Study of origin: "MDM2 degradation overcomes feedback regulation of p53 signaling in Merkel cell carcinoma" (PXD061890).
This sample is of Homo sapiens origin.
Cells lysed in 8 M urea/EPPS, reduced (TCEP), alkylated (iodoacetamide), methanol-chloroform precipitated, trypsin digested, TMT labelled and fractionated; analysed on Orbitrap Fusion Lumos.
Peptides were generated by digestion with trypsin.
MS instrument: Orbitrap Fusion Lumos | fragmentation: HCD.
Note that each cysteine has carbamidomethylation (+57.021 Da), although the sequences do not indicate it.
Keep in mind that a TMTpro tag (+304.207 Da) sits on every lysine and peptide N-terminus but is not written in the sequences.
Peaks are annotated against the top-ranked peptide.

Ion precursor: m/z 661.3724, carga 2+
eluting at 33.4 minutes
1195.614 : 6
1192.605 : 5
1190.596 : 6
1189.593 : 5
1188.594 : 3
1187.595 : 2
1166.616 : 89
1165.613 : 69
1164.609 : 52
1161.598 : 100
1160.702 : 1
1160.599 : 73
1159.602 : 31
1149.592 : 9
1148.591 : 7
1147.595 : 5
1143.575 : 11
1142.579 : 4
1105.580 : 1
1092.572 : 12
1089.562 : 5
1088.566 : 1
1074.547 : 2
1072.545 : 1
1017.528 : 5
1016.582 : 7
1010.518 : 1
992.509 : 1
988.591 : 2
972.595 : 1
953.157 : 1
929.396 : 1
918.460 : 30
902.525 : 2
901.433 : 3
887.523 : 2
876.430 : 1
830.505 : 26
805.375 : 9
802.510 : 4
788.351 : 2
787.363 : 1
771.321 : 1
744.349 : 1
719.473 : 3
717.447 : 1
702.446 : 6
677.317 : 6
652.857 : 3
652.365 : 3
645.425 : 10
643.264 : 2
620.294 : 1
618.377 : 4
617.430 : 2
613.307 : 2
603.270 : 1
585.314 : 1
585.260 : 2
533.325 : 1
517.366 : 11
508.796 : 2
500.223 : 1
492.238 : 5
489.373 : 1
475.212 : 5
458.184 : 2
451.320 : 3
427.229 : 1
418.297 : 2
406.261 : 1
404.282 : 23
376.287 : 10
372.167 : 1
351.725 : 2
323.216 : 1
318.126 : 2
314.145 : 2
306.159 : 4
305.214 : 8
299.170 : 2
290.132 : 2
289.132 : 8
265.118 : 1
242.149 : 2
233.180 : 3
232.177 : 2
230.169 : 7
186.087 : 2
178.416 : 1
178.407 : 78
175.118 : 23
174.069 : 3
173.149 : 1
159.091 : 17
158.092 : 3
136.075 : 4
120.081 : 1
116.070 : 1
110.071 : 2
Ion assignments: y1 +R (175.118) | y2 +M (306.159) | y3 +W (492.238) | y4 +Q (620.294) | y5 +G (677.317) | y6 +Q (805.375) | y7 +L (918.460) | b1 +V (404.282) | b2 +L (517.366) | b3 +Q (645.425) | b4 +G (702.446) | b5 +Q (830.505) | b6 +W (1016.582) | y1-17 (158.092) | y2-17 (289.132) | y3-17 (475.212) | y4-17 (603.270) | y6-17 (788.351) | y7-17 (901.433) | a1 (376.287) | a2 (489.373) | a3 (617.430) | a5 (802.510) | a6 (988.591) | precursor-18^2+ (652.365) | precursor-17^2+ (652.857) | int. LQG (299.170) | int. QGQ (314.145) | int. GQW (372.167) | int. LQGQ (427.229) | int. QGQW (500.223) | immonium W (159.091) | intact tag (305.214)
Leading candidate: VLQGQWMR [very high, 99%]
Chemical formula: C53[13C]7H97N15[15N]2O14S
Calculated monoisotopic mass: 1320.7297 Da
Precursor mass error: +0.4 ppm
Backbone bonds with an ion: 7 of 7
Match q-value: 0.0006
Termini: one end was not made by the enzyme
Order not fixed by the main ion series: none